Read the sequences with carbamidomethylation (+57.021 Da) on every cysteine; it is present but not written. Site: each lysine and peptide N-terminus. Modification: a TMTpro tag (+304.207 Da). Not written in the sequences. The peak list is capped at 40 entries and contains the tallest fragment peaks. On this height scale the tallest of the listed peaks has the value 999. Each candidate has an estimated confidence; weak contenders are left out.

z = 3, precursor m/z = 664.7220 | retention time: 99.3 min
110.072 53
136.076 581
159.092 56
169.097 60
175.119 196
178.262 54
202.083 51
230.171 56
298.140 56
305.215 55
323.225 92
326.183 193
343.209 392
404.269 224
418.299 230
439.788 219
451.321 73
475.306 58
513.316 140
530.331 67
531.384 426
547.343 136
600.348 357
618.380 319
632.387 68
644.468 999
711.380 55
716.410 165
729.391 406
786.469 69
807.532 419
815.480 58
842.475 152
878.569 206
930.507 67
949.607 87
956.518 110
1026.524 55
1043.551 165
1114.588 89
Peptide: LLIYAASNLESGIPAR
Assignment confidence: confident
Modified residues: only the fixed ones | Formula: C84[13C]7H151N21[15N]2O26 | Mass error: +3.3 ppm | Intensity explained: 74% | Bonds covered: 13 of 15
Ion assignments: 644.468 b3, 136.076 Imm-Y, 531.384 b2, 807.532 b4, 729.391 y7, 343.209 y3, 600.348 y6, 418.299 b1, 878.569 b5, 175.119 y1, 326.183 y3-NH3, 1043.551 y10, 842.475 y8, 513.316 y5, 956.518 y9, 1114.588 y11, 949.607 b6, 169.097 int PA, 1026.524 y10-NH3, 305.215 cleaved tag, 711.380 y7-H2O, 202.083 int SN

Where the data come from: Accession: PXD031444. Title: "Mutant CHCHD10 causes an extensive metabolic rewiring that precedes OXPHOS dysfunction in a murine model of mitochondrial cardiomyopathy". This sample is of Mus musculus origin. Recorded for this sample: material: heart. Digest: trypsin. Peptides were fragmented with HCD and the spectra were recorded on Orbitrap Fusion Lumos.